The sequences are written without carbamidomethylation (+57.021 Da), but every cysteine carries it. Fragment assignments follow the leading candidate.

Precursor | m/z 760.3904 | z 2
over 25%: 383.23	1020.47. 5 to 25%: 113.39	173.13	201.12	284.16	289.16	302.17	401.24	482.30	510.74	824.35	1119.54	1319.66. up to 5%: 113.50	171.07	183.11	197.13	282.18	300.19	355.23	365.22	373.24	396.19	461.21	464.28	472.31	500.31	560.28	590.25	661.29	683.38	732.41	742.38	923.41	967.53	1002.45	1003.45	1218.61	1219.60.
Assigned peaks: a2 173.13, b2-18 183.11, int. VP 197.13, b2 201.12, int. VTV-18 282.18, b3-18 284.16, y3 289.16, int. VTV 300.19, b3 302.17, a4 373.24, b4-18 383.23, b4 401.24, y5 461.21, a5 472.31, b5-18 482.30, b5 500.31, y10(2+) 510.74, y11(2+) 560.28, y6 590.25, y7 661.29, y8 824.35, y10-18 1002.45, y10-17 1003.45, y10 1020.47, y11 1119.54, y12 1218.61, y13 1319.66
Putative peptide: TVTVVPVYAEGDGGR - confident
Modifications: none | Mass error: -1.0 ppm | Matched intensity: 91% | Bond coverage: 9 of 14 | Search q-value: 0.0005 | Protein: Collagen type XII alpha 1 chain (Col12a1, A0A0G2KAJ7) | Protein positions: 1911-1925 | Protein's organism: Rattus norvegicus | Termini: one end was not made by the enzyme

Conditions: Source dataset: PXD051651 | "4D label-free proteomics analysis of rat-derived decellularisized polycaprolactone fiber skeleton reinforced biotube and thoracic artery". Sample organism: Rattus norvegicus. Sample conditions: material: decellularized polycaprolactone fiber reinforced biotube. enzyme=trypsin. Tandem mass spectra were obtained on Orbitrap Fusion by means of HCD fragmentation.